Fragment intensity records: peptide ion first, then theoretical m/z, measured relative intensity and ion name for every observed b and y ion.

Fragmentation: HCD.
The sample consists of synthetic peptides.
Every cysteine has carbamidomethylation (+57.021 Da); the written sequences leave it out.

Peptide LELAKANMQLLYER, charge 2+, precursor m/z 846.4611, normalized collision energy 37
175.12 26 y1
243.13 100 b2
304.16 6 y2
356.22 33 b3
427.26 2 b4
467.22 12 y3
580.31 13 y4
626.39 8 b6
633.34 14 y10++
668.86 2 y11++
693.39 15 y5
821.45 21 y6
952.49 23 y7
1066.54 56 y8
1137.57 96 y9
1265.67 31 y10
1336.70 19 y11
1449.79 10 y12

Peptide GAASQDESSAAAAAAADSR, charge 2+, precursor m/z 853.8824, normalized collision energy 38
129.07 7 b2
175.12 18 y1
200.10 10 b3
262.15 100 y2
377.18 5 y3
448.22 7 y4
519.25 10 y5
590.29 13 y6
661.33 20 y7
732.36 22 y8
803.40 23 y9
874.44 17 y10
961.47 22 y11
1048.50 25 y12
1177.54 16 y13
1292.57 13 y14

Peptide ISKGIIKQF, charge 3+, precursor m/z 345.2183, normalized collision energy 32
166.09 100 y1
294.14 41 y2
386.24 34 b4
422.24 84 y3
705.43 26 y6

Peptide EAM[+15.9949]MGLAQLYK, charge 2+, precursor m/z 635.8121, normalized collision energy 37
147.11 69 y1
201.09 48 b2
310.18 100 y2
348.12 21 b3
423.26 56 y3
479.16 1 b4
535.77 3 y9++
536.18 1 b5
551.32 24 y4
622.36 66 y5
649.27 2 b6
735.44 18 y6
792.46 86 y7
923.50 21 y8

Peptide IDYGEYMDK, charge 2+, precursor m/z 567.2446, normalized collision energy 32
147.11 6 y1
229.12 17 b2
262.14 13 y2
392.18 2 b3
393.18 15 y3
453.19 2 y7++
510.70 2 y8++
556.24 19 y4
685.29 5 y5
742.31 49 y6
905.37 27 y7
987.38 1 b8
1020.40 100 y8

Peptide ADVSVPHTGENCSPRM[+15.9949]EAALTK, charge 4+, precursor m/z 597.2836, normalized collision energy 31
147.11 13 y1
187.07 29 b2
248.16 10 y2
286.14 6 b3
361.24 2 y3
373.17 2 b4
503.32 1 y5
508.24 1 y13+++
516.78 1 y9++
527.24 3 y14+++
560.29 2 y10++
569.29 1 b6
606.61 17 y16+++
638.96 100 y17+++
640.31 8 y11++
671.99 7 y18+++
697.33 13 y12++
701.00 15 y19+++
734.02 15 y20+++
761.85 1 y13++
772.36 5 y21+++
790.36 9 y14++
840.89 20 y15++
909.42 6 y16++
957.94 20 y17++

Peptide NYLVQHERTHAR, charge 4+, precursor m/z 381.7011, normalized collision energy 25
175.12 2 y1
192.11 1 y3++
246.16 1 y2
278.11 2 b2
302.83 5 y7+++
320.69 3 y5++
345.51 8 y8+++
378.54 100 y9+++
383.21 1 y3
385.21 9 y6++
391.20 1 b3
416.23 51 y10+++
453.74 40 y7++
470.58 10 y11+++
484.26 1 y4
517.77 53 y8++
567.30 44 y9++
623.84 6 y10++
640.36 1 y5

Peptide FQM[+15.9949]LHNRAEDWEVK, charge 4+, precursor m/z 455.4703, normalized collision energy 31
147.11 100 y1
246.18 88 y2
276.13 8 b2
375.22 5 y3
428.54 9 y10+++
466.24 8 y11+++
515.25 27 y12+++
557.94 6 y13+++
561.30 24 y4
573.78 46 y9++
629.79 32 b10++
642.31 39 y10++
673.31 39 b5
698.85 20 y11++
722.82 8 b11++
787.35 7 b12++
787.36 7 b6

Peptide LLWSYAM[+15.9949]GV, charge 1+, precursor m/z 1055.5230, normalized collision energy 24
322.14 30 y3
393.18 37 y4
413.25 6 b3
500.29 17 b4
556.24 59 y5
643.28 72 y6
663.35 33 b5
734.39 85 b6
829.35 93 y7
881.42 100 b7
938.44 42 b8

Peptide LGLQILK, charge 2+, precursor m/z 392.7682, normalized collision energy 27
147.11 14 y1
171.11 16 b2
251.17 1 y4++
260.20 12 y2
284.20 3 b3
307.72 4 y5++
336.23 1 y6++
373.28 12 y3
412.26 21 b4
501.34 12 y4
525.34 8 b5
614.42 23 y5
638.42 1 b6
671.45 100 y6

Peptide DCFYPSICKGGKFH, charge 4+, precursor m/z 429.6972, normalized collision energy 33
156.08 100 y1
273.15 2 y5++
276.06 39 b2
303.15 10 y2
337.19 3 y6++
377.53 17 y10+++
417.21 28 y7++
423.13 21 b3
431.24 2 y3
431.89 1 y11+++
473.75 19 y8++
488.26 4 y4
517.27 21 y9++
545.28 19 y5
565.79 24 y10++
586.20 3 b4
673.38 10 y6
833.41 7 y7
946.49 1 y8

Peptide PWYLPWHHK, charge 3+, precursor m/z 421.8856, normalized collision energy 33
147.11 69 y1
211.12 7 y3++
284.14 100 b2
284.17 47 y2
352.68 56 y5++
409.23 16 y6++
421.23 45 y3
447.20 76 b3
560.29 25 b4
607.31 27 y4
657.34 9 b5
704.36 100 y5
817.45 24 y6
980.48 13 b7
980.51 13 y7